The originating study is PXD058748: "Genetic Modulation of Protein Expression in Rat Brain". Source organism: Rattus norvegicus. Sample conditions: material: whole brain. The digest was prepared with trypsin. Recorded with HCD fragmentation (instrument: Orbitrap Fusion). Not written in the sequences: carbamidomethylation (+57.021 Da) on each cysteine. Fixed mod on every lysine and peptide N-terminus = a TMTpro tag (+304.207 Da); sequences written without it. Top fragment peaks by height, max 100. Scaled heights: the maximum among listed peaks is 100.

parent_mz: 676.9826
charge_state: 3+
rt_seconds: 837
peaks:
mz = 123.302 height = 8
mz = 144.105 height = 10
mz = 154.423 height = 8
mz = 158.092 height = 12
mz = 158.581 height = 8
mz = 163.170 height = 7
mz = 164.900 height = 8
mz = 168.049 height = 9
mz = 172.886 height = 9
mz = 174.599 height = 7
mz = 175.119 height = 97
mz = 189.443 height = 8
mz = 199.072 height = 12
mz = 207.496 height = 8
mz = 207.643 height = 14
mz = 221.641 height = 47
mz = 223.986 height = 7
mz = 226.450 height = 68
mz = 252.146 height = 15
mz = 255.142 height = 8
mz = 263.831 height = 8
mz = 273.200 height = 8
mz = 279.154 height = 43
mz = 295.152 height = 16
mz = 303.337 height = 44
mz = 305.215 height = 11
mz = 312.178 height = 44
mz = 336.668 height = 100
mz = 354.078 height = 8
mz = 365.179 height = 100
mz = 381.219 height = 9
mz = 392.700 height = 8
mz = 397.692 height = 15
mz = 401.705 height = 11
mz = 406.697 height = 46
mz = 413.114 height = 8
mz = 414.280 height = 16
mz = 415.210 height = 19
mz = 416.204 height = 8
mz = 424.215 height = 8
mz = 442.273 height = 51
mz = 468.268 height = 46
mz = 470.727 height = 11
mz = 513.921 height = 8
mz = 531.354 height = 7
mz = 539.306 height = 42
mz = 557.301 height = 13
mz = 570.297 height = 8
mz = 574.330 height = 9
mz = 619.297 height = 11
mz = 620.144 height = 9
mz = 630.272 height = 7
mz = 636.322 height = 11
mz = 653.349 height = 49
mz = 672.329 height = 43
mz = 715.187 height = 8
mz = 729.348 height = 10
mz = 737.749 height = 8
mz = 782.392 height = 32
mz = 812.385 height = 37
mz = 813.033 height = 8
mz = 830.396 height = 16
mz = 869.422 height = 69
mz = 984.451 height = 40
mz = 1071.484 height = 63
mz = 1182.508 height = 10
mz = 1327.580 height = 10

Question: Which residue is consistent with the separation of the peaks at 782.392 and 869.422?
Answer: A difference of 87.030 is observed; it matches serine (S), residue mass 87.032.

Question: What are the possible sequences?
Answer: HDDGTQSDSENAGVHR, probability 99%

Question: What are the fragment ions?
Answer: 336.668 b3^2, 365.179 b4^2, 175.119 y1, 869.422 y8, 1071.484 y10, 442.273 b1, 653.349 y6, 221.641 b1^2, 406.697 b5-H2O^2, 468.268 y4, 312.178 y2, 279.154 b2^2, 672.329 b3, 539.306 y5, 984.451 y9, 812.385 b5-H2O, 782.392 y7, 830.396 b5, 414.280 a1, 295.152 y2-NH3, 557.301 b2, 158.092 y1-NH3, 636.322 y6-NH3, 470.727 b6-H2O^2, 305.215 whole tag, 729.348 b4, 1182.508 y11-NH3

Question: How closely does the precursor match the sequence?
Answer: Theory gives m/z 676.9812; the error is then +2.1 ppm.